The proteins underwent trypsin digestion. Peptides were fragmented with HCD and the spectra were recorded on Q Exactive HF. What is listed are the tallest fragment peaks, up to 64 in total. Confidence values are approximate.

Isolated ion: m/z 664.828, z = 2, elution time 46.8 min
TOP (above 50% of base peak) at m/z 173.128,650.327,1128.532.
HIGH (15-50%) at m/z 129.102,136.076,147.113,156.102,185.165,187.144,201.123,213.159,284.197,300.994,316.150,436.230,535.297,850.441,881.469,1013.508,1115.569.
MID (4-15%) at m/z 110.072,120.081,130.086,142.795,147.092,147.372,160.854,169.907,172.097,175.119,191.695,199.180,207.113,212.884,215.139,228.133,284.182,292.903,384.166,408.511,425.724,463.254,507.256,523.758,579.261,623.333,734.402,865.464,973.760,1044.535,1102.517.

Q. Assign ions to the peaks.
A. immonium F 120.081 | immonium Y 136.076 | a2 173.128 | y1 175.119 | b2 201.123 | b3 316.150 | y6++ 425.724 | y3 436.230 | y7++ 507.256 | y4 535.297 | y5 650.327 | y6 850.441 | y7 1013.508 | y8 1128.532

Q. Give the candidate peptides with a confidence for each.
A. SLDYK(+72.02)DVNFR - 90%

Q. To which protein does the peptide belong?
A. Protein yellow (LOC113207251, A0A9C6XB07, Frankliniella occidentalis), residues 397 to 406.